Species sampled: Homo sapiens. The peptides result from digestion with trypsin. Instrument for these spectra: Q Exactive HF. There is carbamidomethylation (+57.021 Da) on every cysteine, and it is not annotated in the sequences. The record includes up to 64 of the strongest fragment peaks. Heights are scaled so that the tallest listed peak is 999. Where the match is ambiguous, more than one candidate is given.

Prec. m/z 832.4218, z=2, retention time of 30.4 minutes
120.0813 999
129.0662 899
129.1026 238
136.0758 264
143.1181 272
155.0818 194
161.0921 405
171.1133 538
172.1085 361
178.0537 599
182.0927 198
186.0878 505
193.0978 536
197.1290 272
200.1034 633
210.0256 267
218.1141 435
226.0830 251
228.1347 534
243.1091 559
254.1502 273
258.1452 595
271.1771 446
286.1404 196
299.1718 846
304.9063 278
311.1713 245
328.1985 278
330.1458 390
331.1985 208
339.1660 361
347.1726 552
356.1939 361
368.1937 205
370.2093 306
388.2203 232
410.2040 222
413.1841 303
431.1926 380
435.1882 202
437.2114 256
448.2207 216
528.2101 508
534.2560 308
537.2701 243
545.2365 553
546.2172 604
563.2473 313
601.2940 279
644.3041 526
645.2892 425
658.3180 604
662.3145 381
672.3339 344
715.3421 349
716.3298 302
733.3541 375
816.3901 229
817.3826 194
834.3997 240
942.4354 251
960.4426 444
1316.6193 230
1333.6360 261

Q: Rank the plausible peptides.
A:
#1 QAFTDVATGSLGQGLGAA: 99%

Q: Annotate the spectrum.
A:
120.0813 → imm F
129.0662 → int(GA)
143.1181 → int(VA-CO)
161.0921 → y2+
171.1133 → int(VA)
172.1085 → a2+
182.0927 → b2-H2O+
186.0878 → int(GQ)
200.1034 → b2+
218.1141 → y3+
228.1347 → int(GLG)
243.1091 → int(GQG)
258.1452 → int(GSL)
286.1404 → int(DVA)
299.1718 → int(LGQ)
330.1458 → b3-NH3+
331.1985 → y4+
347.1726 → b3+
356.1939 → int(LGQG)
388.2203 → y5+
431.1926 → b4-NH3+
435.1882 → int(AFTD)
448.2207 → b4+
545.2365 → b5-H2O+
546.2172 → b5-NH3+
563.2473 → b5+
644.3041 → b6-H2O+
645.2892 → b6-NH3+
662.3145 → b6+
715.3421 → b7-H2O+
716.3298 → b7-NH3+
733.3541 → b7+
816.3901 → b8-H2O+
834.3997 → b8+
960.4426 → b10-H2O+
1316.6193 → b14-NH3+
1333.6360 → b14+

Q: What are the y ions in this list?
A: y2, y3, y4 and y5.

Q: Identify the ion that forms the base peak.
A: The ion imm F accounts for m/z 120.0813: the immonium ion of phenylalanine.